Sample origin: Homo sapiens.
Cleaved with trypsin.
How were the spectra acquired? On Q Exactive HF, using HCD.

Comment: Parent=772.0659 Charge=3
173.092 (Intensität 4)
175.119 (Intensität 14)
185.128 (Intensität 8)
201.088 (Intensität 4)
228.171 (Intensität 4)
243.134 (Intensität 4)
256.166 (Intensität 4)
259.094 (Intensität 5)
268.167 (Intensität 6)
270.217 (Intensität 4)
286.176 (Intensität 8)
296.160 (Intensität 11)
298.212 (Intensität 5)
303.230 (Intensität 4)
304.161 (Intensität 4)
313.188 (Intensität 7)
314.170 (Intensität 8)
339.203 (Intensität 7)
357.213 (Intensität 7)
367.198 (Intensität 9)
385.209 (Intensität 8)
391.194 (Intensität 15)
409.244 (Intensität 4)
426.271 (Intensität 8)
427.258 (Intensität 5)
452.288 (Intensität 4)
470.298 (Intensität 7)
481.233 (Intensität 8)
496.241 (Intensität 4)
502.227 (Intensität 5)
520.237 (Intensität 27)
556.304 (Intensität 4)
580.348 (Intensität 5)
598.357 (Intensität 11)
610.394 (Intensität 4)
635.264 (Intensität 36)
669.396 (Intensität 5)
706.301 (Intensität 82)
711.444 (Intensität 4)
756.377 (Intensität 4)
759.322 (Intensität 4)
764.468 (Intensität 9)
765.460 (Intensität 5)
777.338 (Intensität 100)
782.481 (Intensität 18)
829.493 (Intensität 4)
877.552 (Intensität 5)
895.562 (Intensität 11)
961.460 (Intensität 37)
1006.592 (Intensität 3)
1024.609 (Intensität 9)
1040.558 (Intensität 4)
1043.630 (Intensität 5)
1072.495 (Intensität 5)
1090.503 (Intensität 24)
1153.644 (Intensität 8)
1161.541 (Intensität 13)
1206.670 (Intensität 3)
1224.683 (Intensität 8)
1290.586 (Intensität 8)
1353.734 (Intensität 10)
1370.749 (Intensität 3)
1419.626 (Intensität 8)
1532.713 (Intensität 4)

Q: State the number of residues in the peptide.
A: The peptide is 20 residues long.

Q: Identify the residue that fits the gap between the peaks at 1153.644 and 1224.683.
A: They sit 71.039 apart, and that matches alanine (A) (residue mass 71.037).

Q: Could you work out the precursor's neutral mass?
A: 2313.176 Da, obtained as 3 × (m/z − 1.00728).

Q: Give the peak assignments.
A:
y1 175.12
y2 304.16
y3 391.19
y4 520.24
y5 635.26
y6 706.30
y7 777.34
y8 961.46
y8(2+) 481.23
y9 1090.50
y10 1161.54
y11 1290.59
y12 1419.63
y13 1532.71
b2 185.13
b3 286.18
b4 357.21
b5 470.30
b6 598.36
b7 782.48
b8 895.56
b9 1024.61
b10 1153.64
b11 1224.68
b12 1353.73
y4-H2O 502.23
y7-H2O 759.32
y9-H2O 1072.50
b3-H2O 268.17
b4-H2O 339.20
b5-H2O 452.29
b6-H2O 580.35
b7-H2O 764.47
b8-H2O 877.55
b9-H2O 1006.59
b11-H2O 1206.67
internal-AT 173.09
internal-EA 201.09
internal-K(prop)A-CO 228.17
internal-LE 243.13
internal-K(prop)A 256.17
internal-EE 259.09
internal-K(prop)L-CO 270.22
internal-EK(prop)-H2O 296.16
internal-K(prop)L 298.21
internal-QK(prop) 313.19
internal-EK(prop) 314.17
internal-AEK(prop)-H2O 367.20
internal-AEK(prop) 385.21
internal-K(prop)LE-H2O 409.24
internal-LQK(prop) 426.27
internal-K(prop)LE 427.26

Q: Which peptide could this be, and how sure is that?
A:
1) LATALQK(prop)LEEAEK(prop)AADESER | 0.90